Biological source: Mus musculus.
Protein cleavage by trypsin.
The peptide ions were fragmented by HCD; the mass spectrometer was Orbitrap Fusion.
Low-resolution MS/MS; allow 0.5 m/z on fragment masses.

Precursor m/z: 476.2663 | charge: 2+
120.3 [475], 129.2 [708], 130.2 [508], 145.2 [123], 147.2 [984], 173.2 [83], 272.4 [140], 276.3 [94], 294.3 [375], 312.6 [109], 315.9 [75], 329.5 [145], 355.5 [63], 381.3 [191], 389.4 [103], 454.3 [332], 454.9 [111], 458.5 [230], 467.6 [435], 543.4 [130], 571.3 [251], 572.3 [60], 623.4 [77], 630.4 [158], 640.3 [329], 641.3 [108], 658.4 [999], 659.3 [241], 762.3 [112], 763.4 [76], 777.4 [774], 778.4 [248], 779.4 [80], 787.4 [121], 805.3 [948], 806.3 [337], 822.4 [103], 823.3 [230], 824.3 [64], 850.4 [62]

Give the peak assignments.
147.2  y1 +K
294.3  y2 +F
381.3  y3 +S
623.4  y5 +EL
312.6  y5^2
850.4  y7 +AR
173.2  b2 +TA
329.5  b3 +R
458.5  b4 +E
571.3  b5 +L
658.4  b6 +S
805.3  b7 +F
129.2  y1-H2O
276.3  y2-H2O
787.4  b7-H2O
145.2  a2
543.4  a5
467.6  parent-H2O^2
120.3  immonium F
572.3  b5 13C
659.3  b6 13C
806.3  b7 13C

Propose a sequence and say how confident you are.
TARELSFK [0.99]

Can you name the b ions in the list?
b2, b3, b4, b5, b6 and b7.